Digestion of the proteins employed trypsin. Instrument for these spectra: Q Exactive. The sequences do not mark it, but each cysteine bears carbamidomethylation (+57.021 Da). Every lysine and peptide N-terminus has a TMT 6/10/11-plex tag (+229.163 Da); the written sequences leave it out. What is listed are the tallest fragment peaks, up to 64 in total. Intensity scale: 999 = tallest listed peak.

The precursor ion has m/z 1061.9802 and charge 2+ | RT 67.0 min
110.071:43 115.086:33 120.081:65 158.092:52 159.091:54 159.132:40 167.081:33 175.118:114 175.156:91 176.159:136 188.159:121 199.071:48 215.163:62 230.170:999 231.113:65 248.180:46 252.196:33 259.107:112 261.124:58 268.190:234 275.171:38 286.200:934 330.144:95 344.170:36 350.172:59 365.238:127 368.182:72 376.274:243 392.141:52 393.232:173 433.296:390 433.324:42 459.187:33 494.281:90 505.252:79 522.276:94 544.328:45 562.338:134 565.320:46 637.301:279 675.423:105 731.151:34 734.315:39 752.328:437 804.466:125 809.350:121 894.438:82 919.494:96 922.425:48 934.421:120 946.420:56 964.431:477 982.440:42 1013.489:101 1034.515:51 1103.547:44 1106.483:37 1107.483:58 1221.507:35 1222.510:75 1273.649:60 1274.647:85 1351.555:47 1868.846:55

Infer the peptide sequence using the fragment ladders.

Neutral precursor mass: 2121.946 Da, from m/z 1061.9802 at charge 2+.

y ladder from the C-terminus, baseline water + proton = 19.018:
y1 376.274: +357.256 = K(+229.16)
y2 433.296: +57.022 = G
y3 562.338: +129.042 = E
y4 675.423: +113.085 = L/I
y5 804.466: +129.043 = E
y6 919.494: +115.028 = D
y7 1034.515: +115.021 = D
Delta mass, final y ion to intact peptide (MH+): 1088.44 = a gap, not read here

Beginning at a proton (1.007), read the b ions from the N-terminus:
b1 393.232: +392.225 = Y with the terminal +229.16
b2 522.276: +129.044 = E
b3 637.301: +115.025 = D
b4 752.328: +115.027 = D
b5 809.350: +57.022 = G
b6 922.425: +113.075 = L/I

b 922.425 plus y 1034.515 differs from the neutral mass plus two protons by 167.02 = S(+79.97)

YEDDGIS[Phospho]DDEIEGK is the matched peptide, and its calculated mass is 2121.940 Da. The steps do not tell L from I, so the letters chosen there are not shown by the ladders.

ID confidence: near certain
Ions assigned: 376.274: y1 +K, 433.296: y2 +G, 562.338: y3 +E, 675.423: y4 +I, 804.466: y5 +E, 919.494: y6 +D, 1034.515: y7 +D, 393.232: b1 +Y, 522.276: b2 +E, 637.301: b3 +D, 752.328: b4 +D, 809.350: b5 +G, 922.425: b6 +I, 544.328: y3-H2O, 1103.547: y8-H3PO4, 1273.649: y10-H3PO4, 734.315: b4-H2O, 1106.483: b8-H3PO4, 1221.507: b9-H3PO4, 365.238: a1, 494.281: a2, 894.438: a6, 230.170: tag ion, 1274.647: y10-H3PO4 M+1